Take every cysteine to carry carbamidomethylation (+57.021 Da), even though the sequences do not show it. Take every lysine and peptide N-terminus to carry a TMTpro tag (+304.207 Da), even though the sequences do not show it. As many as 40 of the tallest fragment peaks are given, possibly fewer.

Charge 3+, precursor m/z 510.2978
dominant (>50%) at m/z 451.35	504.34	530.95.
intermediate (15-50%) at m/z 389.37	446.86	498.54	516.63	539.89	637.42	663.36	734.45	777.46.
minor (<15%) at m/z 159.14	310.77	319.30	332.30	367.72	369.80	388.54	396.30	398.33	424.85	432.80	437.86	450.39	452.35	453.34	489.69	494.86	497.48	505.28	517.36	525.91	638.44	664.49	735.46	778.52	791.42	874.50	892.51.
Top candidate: PNFAGTWK (almost certain)
Chemical formula: C60[13C]14H111N13[15N]4O17 | Theoretical neutral mass: 1527.8695 Da | Precursor mass error: +1.4 ppm | Matched intensity: 88% | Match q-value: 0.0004 | Source protein: Cellular retinoic acid-binding protein 1 (CRABP1, P29762) | Protein's organism: Homo sapiens | Neutral mass: 1527.872 Da | Order not fixed by the main ion series: P1-F3
Fragment assignments: 159.14 (imm. W) | 319.30 (y2(2+)) | 332.30 (b3(2+)) | 367.72 (b4(2+)) | 369.80 (y3(2+)) | 389.37 (y4-H2O(2+)) | 396.30 (b5(2+)) | 398.33 (y4(2+)) | 424.85 (y5-H2O(2+)) | 437.86 (b6-H2O(2+)) | 446.86 (b6(2+)) | 451.35 (y1) | 452.35 (y1 13C) | 498.54 (y6-H2O(2+)) | 504.34 (precursor-H2O(3+)) | 530.95 (b7-H2O(2+)) | 539.89 (b7(2+)) | 637.42 (y2) | 638.44 (y2 13C) | 663.36 (b3) | 664.49 (b3 13C) | 734.45 (b4) | 735.46 (b4 13C) | 777.46 (y4-H2O) | 778.52 (y4-H2O 13C) | 791.42 (b5) | 874.50 (b6-H2O) | 892.51 (b6)

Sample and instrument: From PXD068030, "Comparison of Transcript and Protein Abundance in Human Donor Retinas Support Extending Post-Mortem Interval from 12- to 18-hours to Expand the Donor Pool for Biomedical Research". The biological source of the sample is Homo sapiens. The sample: material: retina (macular punch inferior to fovea); mixed in multiplex: post-mortem interval 12 h and 18 h, 7 donors; fraction: high pH fraction 34% acetonitrile. Digestion protease: trypsin. Spectra were recorded on Orbitrap Eclipse using CID fragmentation. Expect fragment mass errors of up to 0.5 m/z.